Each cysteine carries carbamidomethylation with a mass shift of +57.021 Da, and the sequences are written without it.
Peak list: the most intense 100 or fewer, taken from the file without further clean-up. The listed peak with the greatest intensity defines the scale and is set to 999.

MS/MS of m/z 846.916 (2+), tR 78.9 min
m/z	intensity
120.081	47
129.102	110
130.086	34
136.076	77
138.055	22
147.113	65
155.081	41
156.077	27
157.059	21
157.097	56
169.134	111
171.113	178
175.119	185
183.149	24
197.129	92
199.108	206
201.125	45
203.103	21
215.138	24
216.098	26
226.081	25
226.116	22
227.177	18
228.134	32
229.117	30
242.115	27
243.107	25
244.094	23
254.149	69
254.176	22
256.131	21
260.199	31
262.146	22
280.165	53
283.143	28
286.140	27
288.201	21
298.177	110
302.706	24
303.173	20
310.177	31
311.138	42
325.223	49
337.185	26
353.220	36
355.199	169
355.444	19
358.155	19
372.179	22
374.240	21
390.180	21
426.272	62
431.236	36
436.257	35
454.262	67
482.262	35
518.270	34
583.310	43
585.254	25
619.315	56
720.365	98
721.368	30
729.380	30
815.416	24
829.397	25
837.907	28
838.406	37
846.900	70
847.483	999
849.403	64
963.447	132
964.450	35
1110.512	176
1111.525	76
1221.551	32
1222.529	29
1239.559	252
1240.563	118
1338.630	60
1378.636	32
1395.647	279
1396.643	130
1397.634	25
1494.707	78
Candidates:
1) TPVGVEFNETTSGAGAR 99%
Molecular formula: C71H113N21O27
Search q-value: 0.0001
Protein's organism: Caenorhabditis elegans
Stretches of unproven order: T1-P2, G13-A14, G15-A16
Fragment matches: y14 = 1395.65, y12 = 1239.56, b2 = 199.11, y1 = 175.12, a2 = 171.11, y11 = 1110.51, b4 = 355.20, y10 = 963.45, y14 M+1 = 1396.64, y12 M+1 = 1240.56, internal PV-CO = 169.13, b3 = 298.18, internal VG-CO = 129.10, y8 = 720.37, internal PV = 197.13, y15 = 1494.71, y11 M+1 = 1111.53, internal PVG = 254.15, b5 = 454.26, y9 = 849.40, a5 = 426.27, y13 = 1338.63, y7 = 619.32, internal VG = 157.10, b3-H2O = 280.17, imm F = 120.08, internal VE-CO = 201.13, b6 = 583.31, precursor-NH3++ = 838.41, y5 = 431.24, internal PVGV = 353.22, y10 M+1 = 964.45, b5-H2O = 436.26, internal PVGVE = 482.26, y6 = 518.27, y12-H2O = 1221.55, y14-NH3 = 1378.64, y8 M+1 = 721.37, internal VE = 229.12, y12-NH3 = 1222.53, precursor-H2O++ = 837.91, internal GVE = 286.14, b4-H2O = 337.19, internal SGA = 216.10, internal NE-H2O = 226.08, y14 M+2 = 1397.63, internal NE = 244.09, internal TT = 203.10, y3 = 303.17

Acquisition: The study's record names Caenorhabditis elegans and Homo sapiens. Proteolysis was carried out with trypsin. Setup: Q Exactive HF, HCD.